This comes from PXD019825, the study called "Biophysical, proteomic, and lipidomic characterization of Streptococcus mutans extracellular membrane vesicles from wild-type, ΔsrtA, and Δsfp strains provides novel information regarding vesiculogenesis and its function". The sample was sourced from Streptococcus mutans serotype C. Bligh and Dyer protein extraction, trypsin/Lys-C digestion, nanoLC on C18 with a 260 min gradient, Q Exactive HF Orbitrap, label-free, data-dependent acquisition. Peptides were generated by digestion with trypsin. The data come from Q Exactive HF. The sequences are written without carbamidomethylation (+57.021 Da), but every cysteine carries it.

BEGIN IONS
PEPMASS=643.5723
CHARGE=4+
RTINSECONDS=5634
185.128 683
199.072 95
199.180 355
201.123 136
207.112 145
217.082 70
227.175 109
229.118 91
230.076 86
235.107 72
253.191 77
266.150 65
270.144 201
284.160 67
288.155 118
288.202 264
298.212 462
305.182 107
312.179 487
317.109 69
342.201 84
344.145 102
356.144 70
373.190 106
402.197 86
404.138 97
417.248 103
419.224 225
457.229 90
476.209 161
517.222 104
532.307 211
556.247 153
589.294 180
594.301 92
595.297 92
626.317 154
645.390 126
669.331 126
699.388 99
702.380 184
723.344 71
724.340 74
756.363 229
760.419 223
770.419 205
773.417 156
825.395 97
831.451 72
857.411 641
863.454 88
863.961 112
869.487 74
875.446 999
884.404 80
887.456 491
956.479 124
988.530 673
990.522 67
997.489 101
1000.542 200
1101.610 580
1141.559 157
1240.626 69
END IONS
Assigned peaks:
ion	m/z
y7	857.41
y2	312.18
y6	756.36
y10	1141.56
y4	556.25
y5	669.33
y8	956.48
y15²⁺ M+1	863.96
b2-H2O	199.07
y15²⁺	863.45
y15-CH4SO²⁺	831.45
b2	217.08
y11	1240.63
Leading candidate: ESISSDNIPM[Oxidation]KLVNAVTSIEDHR (probable, 90%)
Modifications: oxidation on M10; Theoretical neutral mass: 2570.2646 Da; Precursor mass error: -1.8 ppm; Bonds covered: 10 of 22; Source protein: Penicillin-binding protein PBP1A (pbp1a, A0AAX1K0V0); Protein's organism: Streptococcus mutans; Residues whose order the peaks leave open: E1-S2, I3-I8, P9-L12, N14-A15, E20-D21, H22-R23
Likely interfering peptide: AILIDDILNTGK (2+, m/z 643.37): b2 185.13, b3 298.21, y3 305.18, y4 419.22, y5 532.31, y6 645.39, y7 760.42, y8 875.45, y9 988.53, y10 1101.61